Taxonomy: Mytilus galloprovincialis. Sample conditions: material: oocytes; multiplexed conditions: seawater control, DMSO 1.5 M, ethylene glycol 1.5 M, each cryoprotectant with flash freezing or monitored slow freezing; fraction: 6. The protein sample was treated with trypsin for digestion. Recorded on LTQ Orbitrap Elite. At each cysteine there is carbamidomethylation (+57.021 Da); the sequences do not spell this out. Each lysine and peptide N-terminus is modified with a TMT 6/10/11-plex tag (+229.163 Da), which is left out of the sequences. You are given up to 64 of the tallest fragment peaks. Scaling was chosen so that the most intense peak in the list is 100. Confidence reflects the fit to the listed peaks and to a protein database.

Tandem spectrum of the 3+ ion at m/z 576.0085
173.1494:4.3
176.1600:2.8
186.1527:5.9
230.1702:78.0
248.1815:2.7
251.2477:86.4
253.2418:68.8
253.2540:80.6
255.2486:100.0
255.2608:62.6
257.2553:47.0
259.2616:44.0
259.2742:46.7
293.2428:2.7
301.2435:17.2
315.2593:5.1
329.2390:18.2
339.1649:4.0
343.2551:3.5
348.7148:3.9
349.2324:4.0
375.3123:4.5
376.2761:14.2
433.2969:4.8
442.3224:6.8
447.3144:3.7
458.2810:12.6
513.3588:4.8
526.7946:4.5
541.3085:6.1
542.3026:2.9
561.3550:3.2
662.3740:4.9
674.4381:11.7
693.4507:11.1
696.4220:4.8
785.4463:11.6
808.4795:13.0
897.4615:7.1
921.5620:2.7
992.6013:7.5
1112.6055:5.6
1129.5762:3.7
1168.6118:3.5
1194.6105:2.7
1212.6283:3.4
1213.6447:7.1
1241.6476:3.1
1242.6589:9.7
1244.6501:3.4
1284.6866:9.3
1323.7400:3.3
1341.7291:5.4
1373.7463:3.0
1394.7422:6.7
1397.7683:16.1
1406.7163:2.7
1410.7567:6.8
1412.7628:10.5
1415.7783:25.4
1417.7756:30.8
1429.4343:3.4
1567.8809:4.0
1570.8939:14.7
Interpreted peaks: 376.2761 y1 +K, 447.3144 y2 +A, 561.3550 y3 +N, 674.4381 y4 +L, 1112.6055 y8, 1213.6447 y9 +T, 1284.6866 y10 +A, 1397.7683 y11 +I, 329.2390 b1 +V, 442.3224 b2 +I, 513.3588 b3 +A, 301.2435 a1, 230.1702 intact tag
Putative peptide: VIATSTIDLNAK plus a sodium ion in place of a proton (+21.982 Da), site not determined, tentative
Neutral mass: 1725.004 Da